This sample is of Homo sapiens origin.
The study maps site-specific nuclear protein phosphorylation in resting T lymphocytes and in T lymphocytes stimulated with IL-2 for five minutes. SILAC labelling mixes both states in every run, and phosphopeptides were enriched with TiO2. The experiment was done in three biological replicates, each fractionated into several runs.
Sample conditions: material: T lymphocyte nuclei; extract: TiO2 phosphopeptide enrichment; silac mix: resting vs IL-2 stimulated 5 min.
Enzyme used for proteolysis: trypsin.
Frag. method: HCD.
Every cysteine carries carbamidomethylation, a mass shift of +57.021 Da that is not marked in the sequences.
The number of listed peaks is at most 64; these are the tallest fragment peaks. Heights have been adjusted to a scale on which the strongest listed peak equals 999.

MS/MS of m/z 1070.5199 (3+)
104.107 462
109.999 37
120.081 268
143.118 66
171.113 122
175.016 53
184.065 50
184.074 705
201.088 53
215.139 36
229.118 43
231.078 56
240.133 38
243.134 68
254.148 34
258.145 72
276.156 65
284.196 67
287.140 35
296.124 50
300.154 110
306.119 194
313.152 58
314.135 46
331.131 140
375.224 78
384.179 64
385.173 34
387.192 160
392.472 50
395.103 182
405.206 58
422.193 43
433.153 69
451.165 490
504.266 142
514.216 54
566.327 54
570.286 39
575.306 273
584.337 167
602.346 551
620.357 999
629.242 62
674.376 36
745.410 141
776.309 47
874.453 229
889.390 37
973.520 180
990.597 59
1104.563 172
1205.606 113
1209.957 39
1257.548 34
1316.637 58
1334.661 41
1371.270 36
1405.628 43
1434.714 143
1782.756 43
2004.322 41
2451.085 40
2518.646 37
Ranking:
1. GILEESPSEAEDFISGITQTMVEAVAEVEK as its M+1 isotope (confidence 90%)
Theoretical neutral mass: 3207.5381 Da; Backbone bonds with an ion: 14 of 29; Organism: Homo sapiens
Peaks accounted for:
104.107 462 n/a
109.999 37 n/a
120.081 268 immonium F
143.118 66 a2
171.113 122 b2
175.016 53 n/a
184.065 50 n/a
184.074 705 n/a
201.088 53 n/a
215.139 36 n/a
229.118 43 n/a
231.078 56 n/a
240.133 38 n/a
243.134 68 n/a
254.148 34 n/a
258.145 72 y2-18
276.156 65 y2
284.196 67 b3
287.140 35 n/a
296.124 50 int ESP-18
300.154 110 int VEA
306.119 194 n/a
313.152 58 n/a
314.135 46 int ESP
331.131 140 n/a
375.224 78 y3
384.179 64 n/a
385.173 34 int PSEA
387.192 160 n/a
392.472 50 n/a
395.103 182 n/a
405.206 58 n/a
422.193 43 n/a
433.153 69 n/a
451.165 490 n/a
504.266 142 y4
514.216 54 int PSEAE
566.327 54 n/a
570.286 39 n/a
575.306 273 y5
584.337 167 n/a
602.346 551 n/a
620.357 999 n/a
629.242 62 int PSEAED
674.376 36 y6
745.410 141 y7
776.309 47 n/a
874.453 229 y8
889.390 37 n/a
973.520 180 y9
990.597 59 n/a
1104.563 172 y10
1205.606 113 y11
1209.957 39 n/a
1257.548 34 b12
1316.637 58 y12-17
1334.661 41 n/a
1371.270 36 n/a
1405.628 43 n/a
1434.714 143 y13
1782.756 43 n/a
2004.322 41 n/a
2451.085 40 n/a
2518.646 37 n/a